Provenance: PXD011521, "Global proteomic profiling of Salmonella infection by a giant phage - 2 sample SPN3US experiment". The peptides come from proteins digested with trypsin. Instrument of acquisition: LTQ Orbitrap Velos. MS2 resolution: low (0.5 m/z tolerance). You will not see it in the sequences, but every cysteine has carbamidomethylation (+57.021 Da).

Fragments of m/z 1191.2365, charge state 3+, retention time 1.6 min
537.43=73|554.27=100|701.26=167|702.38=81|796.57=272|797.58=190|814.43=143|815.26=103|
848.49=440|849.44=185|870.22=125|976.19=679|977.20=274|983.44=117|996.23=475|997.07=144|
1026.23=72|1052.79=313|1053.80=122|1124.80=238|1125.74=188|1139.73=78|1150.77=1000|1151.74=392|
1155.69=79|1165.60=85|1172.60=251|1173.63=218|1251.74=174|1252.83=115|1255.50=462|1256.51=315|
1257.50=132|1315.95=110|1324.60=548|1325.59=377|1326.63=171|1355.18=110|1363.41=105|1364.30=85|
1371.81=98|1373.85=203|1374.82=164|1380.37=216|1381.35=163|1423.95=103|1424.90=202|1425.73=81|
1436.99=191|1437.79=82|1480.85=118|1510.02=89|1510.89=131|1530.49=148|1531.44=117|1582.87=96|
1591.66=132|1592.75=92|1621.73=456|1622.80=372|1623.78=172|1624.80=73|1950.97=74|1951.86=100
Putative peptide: GDNLIVLTPSDHM(ox)LVPDFPGLPEDGCTITFER (fairly confident)
Modified residues: oxidation on M13 | Error: -3.7 ppm | Intensity explained: 33% | Backbone bonds with an ion: 10 of 31 | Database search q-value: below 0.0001 | Observed mass: 3570.688 Da
Identified fragments: 983.44 = y8, 1324.60 = y11, 1591.66 = y14, 796.57 = y14^2, 870.22 = y15^2, 1950.97 = y17, 976.19 = y17^2, 1155.69 = y20^2, 1373.85 = y24^2, 1480.85 = y26^2, 1530.49 = y27^2, 1621.73 = b15, 1124.80 = b21^2, 1510.89 = b28^2, 1325.59 = y11 isotope, 1592.75 = y14 isotope, 1622.80 = b15 isotope, 1951.86 = y17 isotope